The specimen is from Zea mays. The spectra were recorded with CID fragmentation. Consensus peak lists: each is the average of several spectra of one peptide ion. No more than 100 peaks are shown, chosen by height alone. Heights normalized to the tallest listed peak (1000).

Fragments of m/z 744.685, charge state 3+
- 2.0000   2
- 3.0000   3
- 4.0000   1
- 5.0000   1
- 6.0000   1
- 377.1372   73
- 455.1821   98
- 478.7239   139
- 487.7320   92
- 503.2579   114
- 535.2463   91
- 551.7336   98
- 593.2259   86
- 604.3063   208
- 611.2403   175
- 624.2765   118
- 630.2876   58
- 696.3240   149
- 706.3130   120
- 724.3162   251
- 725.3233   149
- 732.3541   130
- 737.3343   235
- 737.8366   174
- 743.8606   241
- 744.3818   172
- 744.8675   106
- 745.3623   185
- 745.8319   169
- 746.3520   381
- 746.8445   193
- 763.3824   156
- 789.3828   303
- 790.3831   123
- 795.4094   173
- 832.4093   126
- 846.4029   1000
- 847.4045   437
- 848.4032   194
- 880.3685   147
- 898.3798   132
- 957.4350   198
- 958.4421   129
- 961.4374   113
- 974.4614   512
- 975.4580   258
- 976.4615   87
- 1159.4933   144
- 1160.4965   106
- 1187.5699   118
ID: FSGGFDISSFGGVQGGQTMQPK
Confidence in the match: confident, 99%
Competing matches: none found
Modifications: none; Chemical formula: C98H146N26O32S; Monoisotopic mass: 2231.0317 Da; Explained intensity: 66%
What each peak is: 377.1372 int. GGFD | 478.7239 y9-H2O^2+ | 487.7320 y9^2+ | 503.2579 y4 | 593.2259 b6-H2O | 604.3063 y5 | 611.2403 b6 | 696.3240 a7 | 706.3130 b7-H2O | 724.3162 b7 | 725.3233 b7 iso1 | 732.3541 y6 | 789.3828 y7 | 790.3831 y7 iso1 | 846.4029 y8 | 847.4045 y8 iso1 | 848.4032 y8 iso2 | 880.3685 b9-H2O | 898.3798 b9 | 957.4350 y9-NH3 | 958.4421 y9-NH3 iso1 | 974.4614 y9 | 975.4580 y9 iso1 | 976.4615 y9 iso2 | 1159.4933 b12 | 1160.4965 b12 iso1 | 1187.5699 y12